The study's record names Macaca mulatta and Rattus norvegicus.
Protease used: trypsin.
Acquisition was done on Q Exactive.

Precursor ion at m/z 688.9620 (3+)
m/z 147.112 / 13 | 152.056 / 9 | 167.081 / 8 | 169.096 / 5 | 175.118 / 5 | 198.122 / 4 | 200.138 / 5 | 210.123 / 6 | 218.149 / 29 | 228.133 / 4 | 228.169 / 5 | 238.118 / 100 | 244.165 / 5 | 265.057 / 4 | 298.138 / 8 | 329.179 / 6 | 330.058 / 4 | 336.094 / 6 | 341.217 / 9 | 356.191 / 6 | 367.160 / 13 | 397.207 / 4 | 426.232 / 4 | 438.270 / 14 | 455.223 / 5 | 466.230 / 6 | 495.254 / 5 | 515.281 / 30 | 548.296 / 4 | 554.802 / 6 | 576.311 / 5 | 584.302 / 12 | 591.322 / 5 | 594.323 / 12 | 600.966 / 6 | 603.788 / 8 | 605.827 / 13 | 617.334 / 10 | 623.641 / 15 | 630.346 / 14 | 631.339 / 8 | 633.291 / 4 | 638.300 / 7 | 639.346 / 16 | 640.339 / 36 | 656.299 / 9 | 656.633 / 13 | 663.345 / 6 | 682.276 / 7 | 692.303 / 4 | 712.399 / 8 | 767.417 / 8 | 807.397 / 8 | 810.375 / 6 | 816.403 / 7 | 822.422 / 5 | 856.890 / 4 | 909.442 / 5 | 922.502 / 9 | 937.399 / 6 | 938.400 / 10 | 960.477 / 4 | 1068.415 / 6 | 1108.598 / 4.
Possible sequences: {"S[+79.9663]PAEVKS[+79.9663]PAEVKS[+79.9663]PAEAK": 0.95}
Modifications: phosphorylation on S1, phosphorylation on S7 and phosphorylation on S13
Chemical formula: C79H136N21O37P3
Calculated monoisotopic mass: 2063.8619 Da
Matched intensity: 57%
Cleavages seen: 11 of 17
Source protein: Neurofilament heavy polypeptide (Nefh, P16884)
Peaks accounted for:
m/z 147.112 / 13 <y1> | 152.056 / 9 <?> | 167.081 / 8 <b2-H3PO4> | 169.096 / 5 <PA internal> | 175.118 / 5 <?> | 198.122 / 4 <?> | 200.138 / 5 <y2-H2O> | 210.123 / 6 <?> | 218.149 / 29 <y2> | 228.133 / 4 <?> | 228.169 / 5 <VK internal> | 238.118 / 100 <b3-H3PO4> | 244.165 / 5 <?> | 265.057 / 4 <b2> | 298.138 / 8 <PAE internal> | 329.179 / 6 <y3-H2O> | 330.058 / 4 <?> | 336.094 / 6 <b3> | 341.217 / 9 <?> | 356.191 / 6 <?> | 367.160 / 13 <b4-H3PO4> | 397.207 / 4 <PAEV internal> | 426.232 / 4 <?> | 438.270 / 14 <?> | 455.223 / 5 <y8++> | 466.230 / 6 <b5-H3PO4> | 495.254 / 5 <?> | 515.281 / 30 <y5> | 548.296 / 4 <?> | 554.802 / 6 <y11-H3PO4++> | 576.311 / 5 <?> | 584.302 / 12 <y6-H3PO4> | 591.322 / 5 <?> | 594.323 / 12 <b6-H3PO4> | 600.966 / 6 <?> | 603.788 / 8 <y11++> | 605.827 / 13 <?> | 617.334 / 10 <?> | 623.641 / 15 <?> | 630.346 / 14 <?> | 631.339 / 8 <?> | 633.291 / 4 <y17+++> | 638.300 / 7 <y12-H3PO4++> | 639.346 / 16 <?> | 640.339 / 36 <?> | 656.299 / 9 <parent-H3PO4+++> | 656.633 / 13 <parent-H3PO4+++ iso1> | 663.345 / 6 <?> | 682.276 / 7 <y6> | 692.303 / 4 <b6> | 712.399 / 8 <y7-H3PO4> | 767.417 / 8 <?> | 807.397 / 8 <?> | 810.375 / 6 <y7> | 816.403 / 7 <y15-H3PO4++> | 822.422 / 5 <?> | 856.890 / 4 <?> | 909.442 / 5 <y8> | 922.502 / 9 <?> | 937.399 / 6 <?> | 938.400 / 10 <?> | 960.477 / 4 <?> | 1068.415 / 6 <?> | 1108.598 / 4 <y11-H3PO4>.